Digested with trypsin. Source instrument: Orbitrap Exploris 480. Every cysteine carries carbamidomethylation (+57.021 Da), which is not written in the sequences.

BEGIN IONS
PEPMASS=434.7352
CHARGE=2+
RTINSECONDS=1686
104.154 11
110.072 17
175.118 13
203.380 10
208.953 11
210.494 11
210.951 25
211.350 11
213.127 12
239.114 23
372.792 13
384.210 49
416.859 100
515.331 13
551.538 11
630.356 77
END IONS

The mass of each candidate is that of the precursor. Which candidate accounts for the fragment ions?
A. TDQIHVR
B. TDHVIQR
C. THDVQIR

(C)

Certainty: almost certain, 98%
Peak assignments: 110.072 [H immonium]; 175.118 [y1]; 239.114 [b2]; 384.210 [y6²⁺]; 515.331 [y4]; 630.356 [y5]